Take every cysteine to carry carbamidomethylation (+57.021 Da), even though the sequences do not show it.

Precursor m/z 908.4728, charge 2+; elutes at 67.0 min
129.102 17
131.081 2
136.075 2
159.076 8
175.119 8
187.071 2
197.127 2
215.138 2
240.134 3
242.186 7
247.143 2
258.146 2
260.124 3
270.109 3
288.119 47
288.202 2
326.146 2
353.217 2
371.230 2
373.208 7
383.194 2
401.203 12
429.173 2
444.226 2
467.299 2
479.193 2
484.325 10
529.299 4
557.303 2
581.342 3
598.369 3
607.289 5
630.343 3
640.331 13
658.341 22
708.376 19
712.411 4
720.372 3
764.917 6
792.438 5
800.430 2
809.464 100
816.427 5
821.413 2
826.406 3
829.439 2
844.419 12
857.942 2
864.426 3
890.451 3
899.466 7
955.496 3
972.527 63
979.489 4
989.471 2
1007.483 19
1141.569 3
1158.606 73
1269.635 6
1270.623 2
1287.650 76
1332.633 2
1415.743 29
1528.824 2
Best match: TGEIKEWYPNNPVLR (secure)
Mods: none
Precursor mass error: -0.3 ppm
Explained intensity: 95%
Backbone bonds with an ion: 13 of 14
Organism: Pisum sativum
Order taken from the database: P12-V13
Peaks accounted for:
129.102 17 unassigned
131.081 2 a2
136.075 2 immonium Y
159.076 8 b2
175.119 8 y1
187.071 2 int. GE
197.127 2 int. PV
215.138 2 unassigned
240.134 3 int. KE-H2O
242.186 7 int. IK
247.143 2 unassigned
258.146 2 int. KE
260.124 3 a3
270.109 3 b3-H2O
288.119 47 b3
288.202 2 y2
326.146 2 int. PNN
353.217 2 int. EIK-H2O
371.230 2 int. EIK
373.208 7 a4
383.194 2 b4-H2O
401.203 12 b4
429.173 2 unassigned
444.226 2 int. KEW
467.299 2 y4-NH3
479.193 2 int. EWY
484.325 10 y4
529.299 4 b5
557.303 2 unassigned
581.342 3 y5-NH3
598.369 3 y5
607.289 5 int. KEWY
630.343 3 a6
640.331 13 b6-H2O
658.341 22 b6
708.376 19 y11^2
712.411 4 y6
720.372 3 unassigned
764.917 6 y12^2
792.438 5 y7-NH3
800.430 2 unassigned
809.464 100 y7
816.427 5 a7
821.413 2 b14^2
826.406 3 b7-H2O
829.439 2 y13^2
844.419 12 b7
857.942 2 y14^2
864.426 3 unassigned
890.451 3 unassigned
899.466 7 p-H2O^2
955.496 3 y8-NH3
972.527 63 y8
979.489 4 a8
989.471 2 b8-H2O
1007.483 19 b8
1141.569 3 y9-NH3
1158.606 73 y9
1269.635 6 y10-H2O
1270.623 2 y10-NH3
1287.650 76 y10
1332.633 2 b11
1415.743 29 y11
1528.824 2 y12

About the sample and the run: Taxon: Lathyrus oleraceus. Experimental condition: material: chloroplast membrane fraction; extract: sucrose gradient membrane fraction, in-gel tryptic digest. The peptides come from proteins digested with trypsin. Tandem mass spectra were obtained on Orbitrap Eclipse.